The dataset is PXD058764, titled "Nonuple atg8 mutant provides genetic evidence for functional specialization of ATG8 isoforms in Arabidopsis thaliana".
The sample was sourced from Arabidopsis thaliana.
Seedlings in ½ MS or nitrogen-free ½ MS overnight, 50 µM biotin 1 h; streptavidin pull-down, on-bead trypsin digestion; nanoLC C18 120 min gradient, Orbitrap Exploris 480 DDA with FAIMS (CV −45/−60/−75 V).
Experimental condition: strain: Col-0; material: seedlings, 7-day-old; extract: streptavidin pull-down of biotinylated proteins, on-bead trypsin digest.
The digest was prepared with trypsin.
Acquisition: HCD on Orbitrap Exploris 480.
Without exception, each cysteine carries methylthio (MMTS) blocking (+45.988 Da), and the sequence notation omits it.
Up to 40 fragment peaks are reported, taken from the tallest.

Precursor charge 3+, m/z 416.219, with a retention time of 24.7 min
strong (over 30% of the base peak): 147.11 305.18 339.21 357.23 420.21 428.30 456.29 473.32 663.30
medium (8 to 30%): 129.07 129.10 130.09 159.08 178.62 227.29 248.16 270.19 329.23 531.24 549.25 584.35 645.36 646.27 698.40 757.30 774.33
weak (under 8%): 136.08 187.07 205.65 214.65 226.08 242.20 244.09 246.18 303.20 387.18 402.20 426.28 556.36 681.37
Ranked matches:
1. RISVQNEDGTK - 99%
Elemental formula: C50H87N17O20
Calculated monoisotopic mass: 1245.6313 Da
Precursor neutral mass: 1245.635 Da
Peak identities: 147.11 = y1+, 248.16 = y2+, 305.18 = y3+, 420.21 = y4+, 549.25 = y5+, 663.30 = y6+, 270.19 = b2+, 357.23 = b3+, 456.29 = b4+, 584.35 = b5+, 698.40 = b6+, 129.10 = y1-H2O+, 130.09 = y1-NH3+, 402.20 = y4-H2O+, 531.24 = y5-H2O+, 646.27 = y6-NH3+, 774.33 = y7-NH3+, 387.18 = y7-H2O++, 339.21 = b3-H2O+, 681.37 = b6-NH3+, 242.20 = a2+, 329.23 = a3+, 428.30 = a4+, 556.36 = a5+, 159.08 = GT internal, 226.08 = NE-H2O internal, 244.09 = NE internal